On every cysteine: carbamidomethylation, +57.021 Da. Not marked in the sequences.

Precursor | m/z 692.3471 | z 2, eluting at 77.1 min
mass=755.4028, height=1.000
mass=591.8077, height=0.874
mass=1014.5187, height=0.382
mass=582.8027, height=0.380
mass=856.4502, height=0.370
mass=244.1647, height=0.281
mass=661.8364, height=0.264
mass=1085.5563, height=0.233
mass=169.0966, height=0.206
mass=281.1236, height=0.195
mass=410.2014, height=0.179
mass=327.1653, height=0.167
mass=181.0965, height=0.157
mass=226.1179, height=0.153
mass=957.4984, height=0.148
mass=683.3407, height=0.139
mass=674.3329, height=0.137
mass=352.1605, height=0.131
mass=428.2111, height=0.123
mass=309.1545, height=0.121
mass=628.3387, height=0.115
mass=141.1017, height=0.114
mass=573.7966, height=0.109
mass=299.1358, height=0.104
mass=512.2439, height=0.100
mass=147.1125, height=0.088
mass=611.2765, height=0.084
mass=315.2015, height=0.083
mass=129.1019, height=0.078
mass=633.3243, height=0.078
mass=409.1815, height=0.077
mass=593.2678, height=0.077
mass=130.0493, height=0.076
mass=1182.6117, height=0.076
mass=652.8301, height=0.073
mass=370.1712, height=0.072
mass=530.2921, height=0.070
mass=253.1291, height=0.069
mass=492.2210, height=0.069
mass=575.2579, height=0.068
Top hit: [+43.0058]-GTPAGTTPGASQAPK
Assignment confidence: very strong, 99%
Mass error: +0.5 ppm; Explained intensity: 79%; Bond coverage: 10 of 14; Precursor neutral mass: 1382.680 Da; Order not fixed by the main ion series: G1-T2, P8-A10, S11-Q12
Peak labels: 129.10 y1-H2O; 141.10 PA-CO internal; 147.11 y1; 169.10 PA internal; 226.12 PAG internal; 244.16 y2; 281.12 b3-H2O; 299.14 b3; 315.20 y3; 327.17 TPAG internal; 352.16 b4-H2O; 370.17 b4; 409.18 b5-H2O; 428.21 PAGTT internal; 512.24 PGASQA internal; 530.29 y5; 582.80 y13-H2O(2+); 591.81 y13(2+); 611.28 b7-H2O; 633.32 y14-H2O(2+); 683.34 parent-H2O(2+); 755.40 y8; 856.45 y9; 957.50 y10; 1014.52 y11; 1085.56 y12; 1182.61 y13

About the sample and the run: The biological source of the sample is Homo sapiens. Recorded for this sample: material: primary fallopian tube epithelial cells. The digest was prepared with trypsin. For these spectra the fragmentation method was HCD.